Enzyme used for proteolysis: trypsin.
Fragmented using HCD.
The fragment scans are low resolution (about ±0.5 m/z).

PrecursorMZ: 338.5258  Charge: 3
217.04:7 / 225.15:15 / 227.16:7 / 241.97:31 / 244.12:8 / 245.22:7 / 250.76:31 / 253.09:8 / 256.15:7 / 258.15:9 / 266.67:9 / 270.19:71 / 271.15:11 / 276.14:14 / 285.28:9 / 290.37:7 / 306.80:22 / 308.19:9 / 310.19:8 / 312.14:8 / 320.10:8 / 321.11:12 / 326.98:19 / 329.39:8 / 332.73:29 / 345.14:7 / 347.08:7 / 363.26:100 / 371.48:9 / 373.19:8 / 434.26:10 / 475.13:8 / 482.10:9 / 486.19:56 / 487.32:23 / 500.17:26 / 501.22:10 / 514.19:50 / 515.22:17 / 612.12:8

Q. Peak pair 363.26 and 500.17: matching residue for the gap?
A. That is a gap of 136.91, so it matches histidine (H) (residue mass 137.06).

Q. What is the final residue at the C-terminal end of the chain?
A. Arginine (R)

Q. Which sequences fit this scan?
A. RLPFHSTR
ID confidence: fairly high, 95%

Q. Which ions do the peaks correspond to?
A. y4²⁺ 250.76, b2-NH3 253.09, y2-H2O or b4²⁺ 258.15, b2 270.19, y2 276.14, precursor-H2O³⁺ 332.73, y3-H2O 345.14, y3 363.26, y4 500.17, y4+i 501.22, b4 514.19, b4+i 515.22

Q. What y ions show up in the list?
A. y2, y3 and y4.

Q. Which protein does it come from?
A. Zinc chaperone YciC (yciC, P94400), residues 267 to 274.

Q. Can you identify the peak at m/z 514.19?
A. The ion observed at m/z 514.19 is b4. It represents the first 4 residues (RLPF), charge 1+.

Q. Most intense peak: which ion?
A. m/z: 363.26 | Ion: y3 | Description: the last 3 residues (STR), charge 1+